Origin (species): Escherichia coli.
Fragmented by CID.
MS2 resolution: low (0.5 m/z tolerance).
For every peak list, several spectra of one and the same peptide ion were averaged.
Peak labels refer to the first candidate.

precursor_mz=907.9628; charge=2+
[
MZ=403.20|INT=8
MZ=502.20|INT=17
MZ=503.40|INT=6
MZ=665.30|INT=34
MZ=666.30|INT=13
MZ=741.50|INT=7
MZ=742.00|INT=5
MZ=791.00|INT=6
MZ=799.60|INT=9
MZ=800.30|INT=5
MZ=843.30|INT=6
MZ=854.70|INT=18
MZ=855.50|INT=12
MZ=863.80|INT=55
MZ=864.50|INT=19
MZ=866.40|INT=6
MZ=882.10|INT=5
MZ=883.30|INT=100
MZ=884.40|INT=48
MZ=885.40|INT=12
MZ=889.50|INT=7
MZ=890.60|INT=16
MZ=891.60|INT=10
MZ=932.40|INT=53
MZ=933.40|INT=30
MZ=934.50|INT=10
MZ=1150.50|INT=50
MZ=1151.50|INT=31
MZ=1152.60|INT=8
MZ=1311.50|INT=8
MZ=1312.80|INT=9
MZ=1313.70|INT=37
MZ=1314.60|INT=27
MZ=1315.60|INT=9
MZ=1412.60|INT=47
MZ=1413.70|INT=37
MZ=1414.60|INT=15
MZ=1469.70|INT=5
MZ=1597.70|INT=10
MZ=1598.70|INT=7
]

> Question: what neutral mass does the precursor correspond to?
Result 1813.911 Da; calc: (m/z − 1.00728) × 2.

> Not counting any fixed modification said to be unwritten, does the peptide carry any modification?
No.

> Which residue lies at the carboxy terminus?
It is alanine (A).

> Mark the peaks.
y4 403.20, y5 502.20, y6 665.30, y9 932.40, y12 1311.50, y14²⁺ 741.50, y15²⁺ 791.00, y16²⁺ 864.50, b8 883.30, b11 1150.50, b12 1313.70, b13 1412.60, b14 1469.70, b15 1597.70, b15²⁺ 799.60, b8-NH3 866.40, y5 13C 503.40, y6 13C 666.30, b8 13C 884.40, y9 13C 933.40, b11 13C 1151.50, b12 13C 1314.60, b13 13C 1413.70, b15 13C 1598.70

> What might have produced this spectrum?
SFVAVHNQPGLYVGQQA (firm, 99%)

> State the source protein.
Outer membrane protein Slp (slp, P37194), residues 37 to 53.

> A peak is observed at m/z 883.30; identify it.
The annotation at m/z 883.30 is b8, which stands for the first 8 residues (SFVAVHNQ), charge 1+.

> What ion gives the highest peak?
The ion observed at m/z 883.30 is b8. It represents the first 8 residues (SFVAVHNQ), charge 1+.